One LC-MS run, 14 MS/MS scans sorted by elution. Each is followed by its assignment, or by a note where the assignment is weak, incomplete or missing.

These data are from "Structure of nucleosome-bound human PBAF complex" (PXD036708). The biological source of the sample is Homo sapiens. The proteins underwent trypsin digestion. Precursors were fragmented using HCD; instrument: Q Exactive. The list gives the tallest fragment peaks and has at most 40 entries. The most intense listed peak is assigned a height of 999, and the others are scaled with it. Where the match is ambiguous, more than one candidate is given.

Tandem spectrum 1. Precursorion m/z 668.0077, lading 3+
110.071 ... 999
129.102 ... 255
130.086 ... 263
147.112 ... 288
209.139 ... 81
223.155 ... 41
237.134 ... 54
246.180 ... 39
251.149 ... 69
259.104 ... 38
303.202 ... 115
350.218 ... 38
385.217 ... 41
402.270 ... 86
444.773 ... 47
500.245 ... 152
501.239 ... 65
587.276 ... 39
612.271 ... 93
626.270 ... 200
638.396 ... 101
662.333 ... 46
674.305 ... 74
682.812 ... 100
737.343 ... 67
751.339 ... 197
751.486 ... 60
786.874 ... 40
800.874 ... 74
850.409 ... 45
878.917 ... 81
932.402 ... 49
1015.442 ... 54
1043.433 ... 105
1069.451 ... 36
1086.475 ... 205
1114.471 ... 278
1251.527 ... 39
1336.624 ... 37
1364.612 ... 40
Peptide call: RVEDSSSNGQ[Ammonia-loss]AHIHVVGVK
Estimated confidence: 0.65
Other contenders: RVEDSSSN[Ammonia-loss]GQAHIHVVGVK (prob. 0.10); other (prob. 0.25)
Annotation (first sequence): 147.112 is y1, 246.180 is y2, 303.202 is y3, 402.270 is y4, 638.396 is y6, 751.486 is y7, 444.773 is y8(2+), 385.217 is b3, 500.245 is b4, 587.276 is b5, 674.305 is b6, 932.402 is b9, 1043.433 is b10, 1114.471 is b11, 1251.527 is b12, 626.270 is b12(2+), 1364.612 is b13, 682.812 is b13(2+), 751.339 is b14(2+), 800.874 is b15(2+), 850.409 is b16(2+), 878.917 is b17(2+), 129.102 is y1-H2O, 130.086 is y1-NH3, 1015.442 is a10, 1086.475 is a11, 1336.624 is a13, 662.333 is prec-NH3(3+), 209.139 is int. HV-CO, 223.155 is int. HI-CO, 237.134 is int. HV, 251.149 is int. HI, 259.104 is int. SNG, 350.218 is int. IHV, 110.071 is imm(H)

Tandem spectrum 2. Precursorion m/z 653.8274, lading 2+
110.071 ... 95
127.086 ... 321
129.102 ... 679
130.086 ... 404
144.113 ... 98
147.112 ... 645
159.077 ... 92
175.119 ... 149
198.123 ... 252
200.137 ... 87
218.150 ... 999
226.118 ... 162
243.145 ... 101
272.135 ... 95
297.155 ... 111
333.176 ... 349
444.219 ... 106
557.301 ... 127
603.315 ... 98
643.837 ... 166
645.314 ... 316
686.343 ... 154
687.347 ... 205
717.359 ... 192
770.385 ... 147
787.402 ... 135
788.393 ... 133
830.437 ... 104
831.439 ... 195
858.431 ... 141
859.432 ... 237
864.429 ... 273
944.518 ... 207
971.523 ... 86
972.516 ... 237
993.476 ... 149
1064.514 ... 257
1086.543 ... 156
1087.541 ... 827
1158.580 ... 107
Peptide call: no peptide assigned

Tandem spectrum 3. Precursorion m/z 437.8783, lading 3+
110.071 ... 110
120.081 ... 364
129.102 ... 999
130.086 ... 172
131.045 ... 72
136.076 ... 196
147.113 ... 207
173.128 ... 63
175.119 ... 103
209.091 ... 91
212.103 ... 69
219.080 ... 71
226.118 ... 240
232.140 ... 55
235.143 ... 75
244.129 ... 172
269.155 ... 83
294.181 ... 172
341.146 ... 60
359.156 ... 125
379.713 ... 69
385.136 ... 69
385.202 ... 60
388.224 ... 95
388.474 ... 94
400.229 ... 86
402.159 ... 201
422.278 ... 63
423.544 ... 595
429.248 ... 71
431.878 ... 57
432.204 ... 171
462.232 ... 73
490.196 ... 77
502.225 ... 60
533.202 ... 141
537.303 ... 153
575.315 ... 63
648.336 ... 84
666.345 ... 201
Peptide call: [Carbamyl]-DKDMLEDKFK
Estimated confidence: 0.50
Other contenders: other (prob. 0.50)
Annotation: 147.113 is y1, 294.181 is y2, 422.278 is y3, 537.303 is y4, 269.155 is y4(2+), 666.345 is y5, 385.202 is y9(3+), 402.159 is b3, 533.202 is b4, 129.102 is y1-H2O, 130.086 is y1-NH3, 648.336 is y5-H2O, 385.136 is b3-NH3, 131.045 is a1, 431.878 is prec-H2O(3+), 432.204 is prec-NH3(3+), 120.081 is imm(F)

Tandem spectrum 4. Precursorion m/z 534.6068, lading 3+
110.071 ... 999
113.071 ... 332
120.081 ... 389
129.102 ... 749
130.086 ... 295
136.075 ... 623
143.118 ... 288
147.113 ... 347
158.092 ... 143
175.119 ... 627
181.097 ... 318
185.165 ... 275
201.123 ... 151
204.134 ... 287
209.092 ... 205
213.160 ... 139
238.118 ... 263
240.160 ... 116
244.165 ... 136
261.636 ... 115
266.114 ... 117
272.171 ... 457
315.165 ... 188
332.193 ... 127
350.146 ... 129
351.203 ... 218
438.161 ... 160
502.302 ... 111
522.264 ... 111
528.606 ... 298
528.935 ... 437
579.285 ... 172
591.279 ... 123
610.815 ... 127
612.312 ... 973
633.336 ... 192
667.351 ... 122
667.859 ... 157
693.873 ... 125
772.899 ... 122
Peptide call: GQ[Ammonia-loss]PLPDHLQMAVQGK
Estimated confidence: 0.70
Other contenders: other (prob. 0.30)
Annotation: 147.113 is y1, 204.134 is y2, 332.193 is y3, 502.302 is y5, 633.336 is y6, 612.312 is y11(2+), 772.899 is y14(2+), 266.114 is b3, 591.279 is b6, 129.102 is y1-H2O, 130.086 is y1-NH3, 315.165 is y3-NH3, 238.118 is a3, 528.606 is prec-H2O(3+), 528.935 is prec-NH3(3+), 181.097 is int. Q[Ammonia-loss]P-CO, 209.092 is int. Q[Ammonia-loss]P, 350.146 is int. PDH, 110.071 is imm(H)

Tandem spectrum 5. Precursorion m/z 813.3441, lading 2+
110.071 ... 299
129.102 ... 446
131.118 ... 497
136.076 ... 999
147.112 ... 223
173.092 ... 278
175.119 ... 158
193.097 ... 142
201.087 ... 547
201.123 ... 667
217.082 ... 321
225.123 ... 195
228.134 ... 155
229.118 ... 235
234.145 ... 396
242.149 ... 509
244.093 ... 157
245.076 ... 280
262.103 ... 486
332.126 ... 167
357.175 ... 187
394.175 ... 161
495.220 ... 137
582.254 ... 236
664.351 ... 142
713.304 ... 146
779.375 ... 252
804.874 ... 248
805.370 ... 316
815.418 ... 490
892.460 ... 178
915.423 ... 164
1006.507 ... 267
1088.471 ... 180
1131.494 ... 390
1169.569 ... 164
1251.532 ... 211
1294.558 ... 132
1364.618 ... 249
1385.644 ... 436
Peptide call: none found

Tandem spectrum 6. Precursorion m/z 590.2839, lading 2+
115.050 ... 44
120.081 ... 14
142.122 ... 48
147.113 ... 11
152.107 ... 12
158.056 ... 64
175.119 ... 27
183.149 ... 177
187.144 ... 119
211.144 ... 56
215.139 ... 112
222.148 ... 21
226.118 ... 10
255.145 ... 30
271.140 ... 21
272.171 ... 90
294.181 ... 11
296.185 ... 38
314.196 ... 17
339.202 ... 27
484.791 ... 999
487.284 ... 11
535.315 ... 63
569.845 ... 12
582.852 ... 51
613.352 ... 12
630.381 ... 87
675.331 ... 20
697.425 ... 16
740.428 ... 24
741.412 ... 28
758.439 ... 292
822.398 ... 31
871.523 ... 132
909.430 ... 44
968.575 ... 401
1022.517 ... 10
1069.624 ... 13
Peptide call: [Carbamyl]-NLSFEEGNVK
Estimated confidence: 0.40
Other contenders: other (prob. 0.60)
Annotation: 147.113 is y1, 675.331 is y6, 822.398 is y7, 909.430 is y8, 1022.517 is y9, 158.056 is b1, 271.140 is b2, 120.081 is imm(F)

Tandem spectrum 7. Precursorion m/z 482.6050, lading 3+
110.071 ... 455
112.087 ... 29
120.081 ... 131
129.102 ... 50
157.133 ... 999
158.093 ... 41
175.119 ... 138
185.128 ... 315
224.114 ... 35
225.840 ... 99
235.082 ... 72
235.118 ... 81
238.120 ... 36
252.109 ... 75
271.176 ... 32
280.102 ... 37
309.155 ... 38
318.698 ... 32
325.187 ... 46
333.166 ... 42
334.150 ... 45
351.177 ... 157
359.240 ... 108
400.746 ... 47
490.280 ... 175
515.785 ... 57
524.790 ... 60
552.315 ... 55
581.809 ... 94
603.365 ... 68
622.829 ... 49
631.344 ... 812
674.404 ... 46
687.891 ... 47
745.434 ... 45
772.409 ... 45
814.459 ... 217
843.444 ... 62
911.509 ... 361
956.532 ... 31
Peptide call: AIVNHPS[Dehydrated]AALMALR
Estimated confidence: 0.90
Elemental formula: C64H108N20O16S
Bond coverage: 12 of 13
Protein: AT-rich interactive domain-containing protein 2 (ARID2, Q68CP9)
Species: Homo sapiens
Residues the ladder does not order: A12-L13
Annotation: 175.119 is y1, 359.240 is y3, 490.280 is y4, 603.365 is y5, 674.404 is y6, 745.434 is y7, 814.459 is y8, 911.509 is y9, 524.790 is y10(2+), 581.809 is y11(2+), 631.344 is y12(2+), 687.891 is y13(2+), 185.128 is b2, 772.409 is b8, 843.444 is b9, 956.532 is b10, 158.093 is y1-NH3, 271.176 is y2-NH3, 515.785 is y10-H2O(2+), 622.829 is y12-NH3(2+), 157.133 is a2, 224.114 is int. NH-CO, 235.118 is int. HP, 238.120 is int. PS[Dehydrated]A, 252.109 is int. NH, 309.155 is int. PS[Dehydrated]AA, 325.187 is int. S[Dehydrated]AAL, 351.177 is int. VNH, 110.071 is imm(H), 112.087 is imm(R-NH3)

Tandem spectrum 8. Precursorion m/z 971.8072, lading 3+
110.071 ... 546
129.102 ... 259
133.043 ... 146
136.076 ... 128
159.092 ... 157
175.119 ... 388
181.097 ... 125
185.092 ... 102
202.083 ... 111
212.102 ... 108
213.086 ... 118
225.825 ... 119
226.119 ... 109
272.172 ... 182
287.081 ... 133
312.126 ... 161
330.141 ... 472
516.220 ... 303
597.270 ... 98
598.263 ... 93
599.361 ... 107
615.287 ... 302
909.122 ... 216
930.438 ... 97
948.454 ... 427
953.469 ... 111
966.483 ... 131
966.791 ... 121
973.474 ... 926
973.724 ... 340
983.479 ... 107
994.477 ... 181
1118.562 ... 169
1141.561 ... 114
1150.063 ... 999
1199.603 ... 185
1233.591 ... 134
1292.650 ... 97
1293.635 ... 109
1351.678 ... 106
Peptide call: NSQWVPTLPNS[Dehydrated]SHHLDAVPC[Carbamidomethyl]STTINR
Estimated confidence: 0.20
Other contenders: NSQWVPTLPNSS[Dehydrated]HHLDAVPC[Carbamidomethyl]STTINR (prob. 0.20); other (prob. 0.60)
Annotation (first sequence): 175.119 is y1, 948.454 is y8, 1118.562 is y10, 1233.591 is y11, 994.477 is y18(2+), 1150.063 is y21(2+), 1199.603 is y22(2+), 1292.650 is y23(2+), 202.083 is b2, 330.141 is b3, 516.220 is b4, 615.287 is b5, 1293.635 is b12, 983.479 is b18(2+), 930.438 is y8-H2O, 1141.561 is y21-NH3(2+), 312.126 is b3-H2O, 597.270 is b5-H2O, 598.263 is b5-NH3, 212.102 is int. PN, 110.071 is imm(H), 133.043 is imm(C(cam)), 159.092 is imm(W)

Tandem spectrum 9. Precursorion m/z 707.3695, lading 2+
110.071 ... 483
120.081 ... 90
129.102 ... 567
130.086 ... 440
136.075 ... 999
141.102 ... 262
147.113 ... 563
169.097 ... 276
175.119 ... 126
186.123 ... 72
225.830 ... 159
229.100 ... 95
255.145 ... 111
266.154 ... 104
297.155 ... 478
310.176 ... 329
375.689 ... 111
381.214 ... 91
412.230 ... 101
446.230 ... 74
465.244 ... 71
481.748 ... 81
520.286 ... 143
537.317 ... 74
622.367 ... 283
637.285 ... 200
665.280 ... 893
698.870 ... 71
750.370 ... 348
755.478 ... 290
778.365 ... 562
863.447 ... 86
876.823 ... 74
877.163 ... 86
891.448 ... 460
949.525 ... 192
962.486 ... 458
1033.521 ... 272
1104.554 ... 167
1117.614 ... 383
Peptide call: AGGS[Dehydrated]LC[Carbamidomethyl]HILAAAYK
Estimated confidence: 0.80
Other contenders: other (prob. 0.20)
Annotation: 147.113 is y1, 310.176 is y2, 381.214 is y3, 665.280 is b7, 778.365 is b8, 891.448 is b9, 446.230 is b9(2+), 962.486 is b10, 481.748 is b10(2+), 1033.521 is b11, 1104.554 is b12, 129.102 is y1-H2O, 130.086 is y1-NH3, 637.285 is a7, 750.370 is a8, 297.155 is int. GGS[Dehydrated]L, 110.071 is imm(H), 136.075 is imm(Y)

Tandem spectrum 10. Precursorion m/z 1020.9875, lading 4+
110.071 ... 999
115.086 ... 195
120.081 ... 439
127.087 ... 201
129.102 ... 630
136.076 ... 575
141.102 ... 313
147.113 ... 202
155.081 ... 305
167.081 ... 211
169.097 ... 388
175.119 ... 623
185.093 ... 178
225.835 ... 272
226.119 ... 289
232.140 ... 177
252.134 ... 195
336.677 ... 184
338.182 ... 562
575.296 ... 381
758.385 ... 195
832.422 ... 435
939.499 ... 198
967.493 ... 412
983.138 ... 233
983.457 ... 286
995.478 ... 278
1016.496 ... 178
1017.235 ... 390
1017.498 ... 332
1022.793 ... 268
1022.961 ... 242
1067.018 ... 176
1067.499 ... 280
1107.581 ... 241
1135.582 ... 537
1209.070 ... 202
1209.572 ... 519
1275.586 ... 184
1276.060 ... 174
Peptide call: RPSYAPPPTPAPATQMPSTPGFVGYNPYSHLAYNN[Deamidated]YR
Estimated confidence: 0.45
Other contenders: RPSYAPPPTPAPATQMPSTPGFVGYNPYSHLAYNNYR selected as M+1 (prob. 0.05); other (prob. 0.50)
Annotation (first sequence): 175.119 is y1, 338.182 is y2, 1209.572 is y21(2+), 575.296 is b5, 336.677 is b6(2+), 967.493 is b9, 1135.582 is b11, 832.422 is b16(2+), 758.385 is b15-NH3(2+), 939.499 is a9, 1016.496 is prec-H2O(4+), 127.087 is int. PG-CO, 141.102 is int. AP-CO, 155.081 is int. PG, 167.081 is int. PS-H2O, 169.097 is int. AP, 185.093 is int. PS, 110.071 is imm(H), 120.081 is imm(F), 136.076 is imm(Y)

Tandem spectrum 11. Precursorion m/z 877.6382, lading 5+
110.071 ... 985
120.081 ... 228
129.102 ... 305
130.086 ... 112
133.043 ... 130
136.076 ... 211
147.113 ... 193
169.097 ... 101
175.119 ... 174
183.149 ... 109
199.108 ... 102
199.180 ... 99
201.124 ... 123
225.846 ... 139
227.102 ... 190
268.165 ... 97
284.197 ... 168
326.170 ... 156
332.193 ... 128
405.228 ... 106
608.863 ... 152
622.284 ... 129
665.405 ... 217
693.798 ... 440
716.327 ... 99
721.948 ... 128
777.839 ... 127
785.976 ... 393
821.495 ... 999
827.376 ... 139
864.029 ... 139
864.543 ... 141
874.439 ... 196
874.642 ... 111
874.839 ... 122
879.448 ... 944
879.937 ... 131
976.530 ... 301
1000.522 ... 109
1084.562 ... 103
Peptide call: RTFPLC[Carbamidomethyl]FD[Dehydrated]DHDPAVIHENASQPEVLVPIRLDMEIDGQK
Estimated confidence: 0.10
Other contenders: RTFPLC[Carbamidomethyl]FDD[Dehydrated]HDPAVIHENASQPEVLVPIRLDMEIDGQK (prob. 0.10); RTFPLC[Carbamidomethyl]FDDHD[Dehydrated]PAVIHENASQPEVLVPIRLDMEIDGQK (prob. 0.10); other (prob. 0.70)
Annotation (first sequence): 147.113 is y1, 332.193 is y3, 976.530 is y17(2+), 405.228 is b3, 693.798 is b11(2+), 777.839 is b13(2+), 827.376 is b14(2+), 716.327 is b18(3+), 129.102 is y1-H2O, 130.086 is y1-NH3, 268.165 is int. PAV, 284.197 is int. AVI, 326.170 is int. PEV, 110.071 is imm(H), 120.081 is imm(F), 133.043 is imm(C(cam))

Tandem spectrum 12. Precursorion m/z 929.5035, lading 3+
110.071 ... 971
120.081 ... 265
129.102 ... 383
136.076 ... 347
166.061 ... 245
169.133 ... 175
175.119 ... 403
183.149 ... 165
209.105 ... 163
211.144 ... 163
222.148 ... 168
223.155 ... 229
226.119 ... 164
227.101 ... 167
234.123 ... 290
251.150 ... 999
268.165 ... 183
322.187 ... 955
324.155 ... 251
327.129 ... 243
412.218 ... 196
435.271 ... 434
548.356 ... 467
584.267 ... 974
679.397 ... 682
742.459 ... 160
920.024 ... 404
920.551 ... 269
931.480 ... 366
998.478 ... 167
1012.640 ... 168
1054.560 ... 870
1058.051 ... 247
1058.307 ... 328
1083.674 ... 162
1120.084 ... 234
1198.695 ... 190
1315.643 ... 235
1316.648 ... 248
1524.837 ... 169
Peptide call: LHALLMPPEPIIINHVISVDPN[Ammonia-loss]DQK
Estimated confidence: 0.25
Other contenders: LHALLMPPEPIIINHVISVDPNDQ[Ammonia-loss]K (prob. 0.10); other (prob. 0.65)
Annotation (first sequence): 584.267 is y5, 998.478 is y9, 1054.560 is y19(2+), 1120.084 is y20(2+), 251.150 is b2, 322.187 is b3, 435.271 is b4, 548.356 is b5, 679.397 is b6, 129.102 is y1-H2O, 223.155 is a2, 183.149 is int. PI-CO, 209.105 is int. HA, 211.144 is int. PI, 227.101 is int. PE, 324.155 is int. PPE, 110.071 is imm(H)

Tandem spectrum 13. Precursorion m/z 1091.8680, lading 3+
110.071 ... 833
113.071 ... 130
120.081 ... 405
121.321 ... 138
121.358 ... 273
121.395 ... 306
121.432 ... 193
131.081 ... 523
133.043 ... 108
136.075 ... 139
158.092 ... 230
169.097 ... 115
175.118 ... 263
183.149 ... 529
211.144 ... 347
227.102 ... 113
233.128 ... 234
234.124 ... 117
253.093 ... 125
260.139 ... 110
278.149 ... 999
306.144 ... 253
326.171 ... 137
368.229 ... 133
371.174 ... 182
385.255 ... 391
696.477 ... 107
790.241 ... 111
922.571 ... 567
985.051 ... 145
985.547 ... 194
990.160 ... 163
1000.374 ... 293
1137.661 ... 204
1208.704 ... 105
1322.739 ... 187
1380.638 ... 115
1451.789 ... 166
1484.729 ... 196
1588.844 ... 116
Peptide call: [Carbamidomethyl]-TFPLC[Carbamidomethyl]FDDHDPAVIHENASQPEVLVPIR
Estimated confidence: 0.35
Other contenders: other (prob. 0.65)
Annotation: 175.118 is y1, 385.255 is y3, 696.477 is y6, 922.571 is y8, 1137.661 is y10, 1208.704 is y11, 1322.739 is y12, 1451.789 is y13, 1588.844 is y14, 985.051 is y18(2+), 1484.729 is y26(2+), 990.160 is y26(3+), 306.144 is b2, 158.092 is y1-NH3, 368.229 is y3-NH3, 131.081 is a1, 278.149 is a2, 169.097 is int. PA, 183.149 is int. PL-CO, 211.144 is int. PL, 227.102 is int. PE, 253.093 is int. DH, 326.171 is int. PEV, 371.174 is int. PLC[Carbamidomethyl], 110.071 is imm(H), 120.081 is imm(F), 133.043 is imm(C(cam)), 985.547 is y18(2+)+i

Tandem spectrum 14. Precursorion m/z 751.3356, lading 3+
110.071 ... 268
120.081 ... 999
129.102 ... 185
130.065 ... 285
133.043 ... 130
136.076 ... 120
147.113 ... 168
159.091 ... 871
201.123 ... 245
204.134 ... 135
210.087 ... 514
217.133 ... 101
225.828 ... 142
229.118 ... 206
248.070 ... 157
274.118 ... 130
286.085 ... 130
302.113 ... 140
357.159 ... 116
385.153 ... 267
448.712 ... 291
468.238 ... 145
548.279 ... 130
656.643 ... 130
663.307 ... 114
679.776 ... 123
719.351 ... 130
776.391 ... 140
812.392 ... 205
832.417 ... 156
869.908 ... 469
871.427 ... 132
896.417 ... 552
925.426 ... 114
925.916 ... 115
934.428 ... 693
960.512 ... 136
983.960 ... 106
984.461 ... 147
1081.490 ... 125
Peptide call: N[Ammonia-loss]GMVEDWDSFQAILDHTYK
Estimated confidence: 0.70
Other contenders: other (prob. 0.30)
Annotation: 147.113 is y1, 548.279 is y4, 663.307 is y5, 776.391 is y6, 960.512 is y8, 719.351 is y12(2+), 812.392 is y13(2+), 869.908 is y14(2+), 934.428 is y15(2+), 983.960 is y16(2+), 286.085 is b3, 385.153 is b4, 129.102 is y1-H2O, 925.426 is y15-H2O(2+), 925.916 is y15-NH3(2+), 357.159 is a4, 201.123 is int. VE-CO, 229.118 is int. VE, 274.118 is int. DW-CO, 302.113 is int. DW, 110.071 is imm(H), 120.081 is imm(F), 136.076 is imm(Y), 159.091 is imm(W), 984.461 is y16(2+)+i